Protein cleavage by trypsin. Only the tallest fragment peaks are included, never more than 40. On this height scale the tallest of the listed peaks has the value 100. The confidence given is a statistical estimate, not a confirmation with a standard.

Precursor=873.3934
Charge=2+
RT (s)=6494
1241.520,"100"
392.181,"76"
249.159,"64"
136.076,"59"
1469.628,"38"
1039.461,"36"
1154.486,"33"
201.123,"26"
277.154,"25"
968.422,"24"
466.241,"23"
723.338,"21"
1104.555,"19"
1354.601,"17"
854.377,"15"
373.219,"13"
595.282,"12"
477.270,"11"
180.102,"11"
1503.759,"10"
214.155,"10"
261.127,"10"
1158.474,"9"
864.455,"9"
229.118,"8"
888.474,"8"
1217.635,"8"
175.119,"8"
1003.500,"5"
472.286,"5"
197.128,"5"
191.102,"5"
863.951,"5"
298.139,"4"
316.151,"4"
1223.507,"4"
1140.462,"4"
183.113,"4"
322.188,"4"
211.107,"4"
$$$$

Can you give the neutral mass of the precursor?
Applying (m/z − 1.00728) × 2 yields 1744.772 Da.

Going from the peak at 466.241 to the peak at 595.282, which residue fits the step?
The gap equals 129.041 and corresponds to glutamate (E), which has a residue mass of 129.043.

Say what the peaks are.
m/z 175.119: y1 +R
m/z 322.188: y2 +F
m/z 466.241: y4 +GS
m/z 595.282: y5 +E
m/z 723.338: y6 +Q
m/z 854.377: y7 +M
m/z 968.422: y8 +N
m/z 1039.461: y9 +A
m/z 1154.486: y10 +D
m/z 1241.520: y11 +S
m/z 1354.601: y12 +I
m/z 1469.628: y13 +D
m/z 277.154: b2 +YL
m/z 392.181: b3 +D
m/z 1223.507: y11-H2O
m/z 249.159: a2
m/z 183.113: IS-H2O internal
m/z 201.123: IS internal
m/z 229.118: LD internal
m/z 298.139: DIS-H2O internal
m/z 316.151: DIS internal
m/z 136.076: immonium Y

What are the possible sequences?
YLDISDANMQEGSFR [99%]

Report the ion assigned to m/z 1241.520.
For m/z 1241.520, the assignment is y11: the last 11 residues (SDANMQEGSFR), charge 1+.

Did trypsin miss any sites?
No site was missed.

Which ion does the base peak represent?
m/z 1241.520, ion y11, the last 11 residues (SDANMQEGSFR), charge 1+.